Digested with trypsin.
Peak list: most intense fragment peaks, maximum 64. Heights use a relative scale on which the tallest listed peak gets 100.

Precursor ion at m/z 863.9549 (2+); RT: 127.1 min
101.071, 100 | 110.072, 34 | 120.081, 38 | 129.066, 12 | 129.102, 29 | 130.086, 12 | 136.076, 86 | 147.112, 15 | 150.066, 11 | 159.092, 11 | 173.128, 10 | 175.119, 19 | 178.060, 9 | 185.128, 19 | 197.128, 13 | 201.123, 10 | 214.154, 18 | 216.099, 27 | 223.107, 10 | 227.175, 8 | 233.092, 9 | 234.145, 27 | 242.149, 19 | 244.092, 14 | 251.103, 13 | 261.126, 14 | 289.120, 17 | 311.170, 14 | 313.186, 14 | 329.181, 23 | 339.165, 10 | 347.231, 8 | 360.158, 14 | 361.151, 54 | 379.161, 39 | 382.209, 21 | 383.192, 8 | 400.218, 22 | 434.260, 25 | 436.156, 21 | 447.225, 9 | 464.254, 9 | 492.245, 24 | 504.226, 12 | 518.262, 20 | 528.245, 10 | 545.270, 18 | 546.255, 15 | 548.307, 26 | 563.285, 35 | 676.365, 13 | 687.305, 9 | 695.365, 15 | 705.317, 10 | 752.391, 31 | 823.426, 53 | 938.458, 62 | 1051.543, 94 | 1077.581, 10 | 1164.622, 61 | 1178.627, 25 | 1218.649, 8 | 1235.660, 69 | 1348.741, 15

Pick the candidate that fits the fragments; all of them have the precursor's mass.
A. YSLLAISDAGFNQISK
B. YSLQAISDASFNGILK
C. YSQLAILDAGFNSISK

Answer: C

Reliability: 0.99
Matched peaks: 101.071 is imm(Q) | 120.081 is imm(F) | 129.066 is int(AG) | 129.102 is y(1)-H2O | 130.086 is y(1)-NH3 | 136.076 is imm(Y) | 147.112 is y(1) | 173.128 is int(SI-CO) | 185.128 is int(LA) | 201.123 is int(SI) | 214.154 is int(QL-CO) | 216.099 is int(SQ) | 223.107 is a(2) | 227.175 is int(IL) | 233.092 is b(2)-H2O | 234.145 is y(2) | 242.149 is int(QL) | 244.092 is int(DAG) | 251.103 is b(2) | 311.170 is int(SQL-H2O) | 313.186 is int(QLA) | 329.181 is int(SQL) | 347.231 is y(3) | 361.151 is b(3)-H2O | 379.161 is b(3) | 400.218 is int(SQLA) | 434.260 is y(4) | 492.245 is b(4) | 545.270 is b(5)-H2O | 546.255 is b(5)-NH3 | 548.307 is y(5) | 563.285 is b(5) | 676.365 is b(6) | 695.365 is y(6) | 752.391 is y(7) | 823.426 is y(8) | 938.458 is y(9) | 1051.543 is y(10) | 1164.622 is y(11) | 1218.649 is y(12)-NH3 | 1235.660 is y(12) | 1348.741 is y(13)